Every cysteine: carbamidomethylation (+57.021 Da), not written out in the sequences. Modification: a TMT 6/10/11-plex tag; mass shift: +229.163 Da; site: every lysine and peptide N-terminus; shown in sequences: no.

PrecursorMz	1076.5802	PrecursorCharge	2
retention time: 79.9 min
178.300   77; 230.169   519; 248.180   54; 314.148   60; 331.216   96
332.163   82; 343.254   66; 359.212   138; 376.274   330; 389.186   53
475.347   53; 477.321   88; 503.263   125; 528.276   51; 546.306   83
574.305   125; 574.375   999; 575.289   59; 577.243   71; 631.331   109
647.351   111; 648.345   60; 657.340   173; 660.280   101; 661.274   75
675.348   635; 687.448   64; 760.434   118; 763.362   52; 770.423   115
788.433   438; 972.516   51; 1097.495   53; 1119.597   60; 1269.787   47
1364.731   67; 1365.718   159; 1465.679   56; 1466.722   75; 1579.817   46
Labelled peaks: {"intact tag": 230.17, "a1": 331.22, "b1": 359.21, "y1": 376.27, "y2": 477.32, "b3": 503.26, "a4": 546.31, "b4": 574.31, "y3": 574.38, "PSFMN internal": 577.24, "a5": 647.35, "b5-H2O": 657.34, "b5": 675.35, "y4": 687.45, "a6": 760.43, "b6-H2O": 770.42, "b6": 788.43, "b8": 972.52, "b9": 1119.60, "y10": 1364.73}
ID: ESGATIPSFMNTIPTK
Match probability: 0.90
Modified residues: only the fixed ones | Molecular formula: C90[13C]8H160N20[15N]2O29S | Mass error: -9.0 ppm | Backbone bonds with an ion: 11 of 15 | Precursor neutral mass: 2151.146 Da | Residues the ladder does not order: S2-G3, P7-S8, M10-T12

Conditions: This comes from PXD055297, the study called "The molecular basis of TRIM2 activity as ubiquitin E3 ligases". The study covers Homo sapiens and Mus musculus. Recorded for this sample: method: TMT isobaric labelling, high pH reversed-phase fractionation, nanoLC-MS/MS DDA; fraction: fraction 3. The enzyme used for digestion was trypsin. The fragments were produced by HCD.